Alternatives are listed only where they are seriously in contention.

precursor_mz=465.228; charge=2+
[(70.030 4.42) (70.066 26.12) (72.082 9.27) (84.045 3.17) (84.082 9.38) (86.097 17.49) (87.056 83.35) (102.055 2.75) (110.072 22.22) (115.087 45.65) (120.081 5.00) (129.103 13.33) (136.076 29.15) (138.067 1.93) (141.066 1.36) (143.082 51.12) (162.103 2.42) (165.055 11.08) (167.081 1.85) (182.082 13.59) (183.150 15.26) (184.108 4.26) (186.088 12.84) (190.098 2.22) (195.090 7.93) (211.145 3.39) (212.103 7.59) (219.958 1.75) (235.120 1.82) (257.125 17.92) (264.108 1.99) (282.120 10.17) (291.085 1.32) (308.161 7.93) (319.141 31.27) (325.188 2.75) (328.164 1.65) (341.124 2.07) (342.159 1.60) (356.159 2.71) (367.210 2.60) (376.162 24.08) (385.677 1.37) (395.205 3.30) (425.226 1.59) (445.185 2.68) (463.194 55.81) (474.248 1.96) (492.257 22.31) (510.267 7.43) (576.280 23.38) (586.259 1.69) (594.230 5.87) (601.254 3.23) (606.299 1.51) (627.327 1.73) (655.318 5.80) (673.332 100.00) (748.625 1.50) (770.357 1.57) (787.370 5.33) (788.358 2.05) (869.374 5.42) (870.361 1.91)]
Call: AANPISGHY (high)
Modified residues: none
Molecular formula: C41H60N12O13
Matched intensity: 84%
Organism: Homo sapiens
Stretches of unproven order: none
Peaks accounted for: 182.082 [y1], 319.141 [y2], 376.162 [y3], 463.194 [y4], 576.280 [y5], 673.332 [y6], 787.370 [y7], 143.082 [b2], 257.125 [b3], 445.185 [y4-H2O], 655.318 [y6-H2O], 328.164 [y6-H2O++], 385.677 [y7-NH3++], 115.087 [a2], 183.150 [int PI-CO], 184.108 [int NP-CO], 186.088 [int AN], 195.090 [int GH], 211.145 [int PI], 212.103 [int NP], 264.108 [int SGH-H2O], 282.120 [int SGH], 325.188 [int NPI], 395.205 [int ISGH], 492.257 [int PISGH], 70.066 [immonium P], 86.097 [immonium L/I], 87.056 [immonium N], 110.072 [immonium H], 136.076 [immonium Y]

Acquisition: The sample comes from Homo sapiens. Experimental condition: extract: MHC class I immunoprecipitated peptides. The peptides under study were measured in the absence of a protease digestion step. Mass spectrometer used: orbitrap.